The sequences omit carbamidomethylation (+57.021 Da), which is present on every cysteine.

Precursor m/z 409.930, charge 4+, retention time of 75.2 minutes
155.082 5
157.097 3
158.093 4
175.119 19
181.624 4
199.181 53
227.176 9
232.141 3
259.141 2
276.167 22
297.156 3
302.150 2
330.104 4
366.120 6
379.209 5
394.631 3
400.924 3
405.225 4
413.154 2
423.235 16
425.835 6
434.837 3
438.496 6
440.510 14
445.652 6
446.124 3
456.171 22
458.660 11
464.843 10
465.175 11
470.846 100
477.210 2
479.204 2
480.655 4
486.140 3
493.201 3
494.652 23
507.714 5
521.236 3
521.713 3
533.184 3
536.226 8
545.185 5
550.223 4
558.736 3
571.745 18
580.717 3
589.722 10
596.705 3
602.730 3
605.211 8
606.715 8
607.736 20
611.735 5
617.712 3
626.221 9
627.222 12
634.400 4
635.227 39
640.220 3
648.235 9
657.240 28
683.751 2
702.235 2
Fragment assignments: y1 (175.119), y2 (276.167), y3 (423.235), y11^2+ (657.240), b2 (227.176), y1-NH3 (158.093), y2-NH3 (259.141), y3-H2O (405.225), y11-H2O^2+ (648.235), a2 (199.181), internal-PGF (302.150)
Ranked matches: {"IIPGFMCQGGDFTR, carrying a calcium ion in place of two protons (+37.947 Da) at an undetermined site": "40%"}

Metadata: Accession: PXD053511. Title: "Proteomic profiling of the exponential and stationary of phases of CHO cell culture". The specimen is from Cricetulus griseus. Experimental condition: strain: CHO-K1GS (non-antibody producing); material: cell pellet; medium: CD FortiCHO with 4 mM L-glutamine; treatment: cycloheximide before harvest; dose: 100 µg/ml for 5 min; time: 96 h (exponential phase). Enzyme: trypsin. Spectra were acquired by HCD fragmentation; the instrument was Orbitrap Eclipse.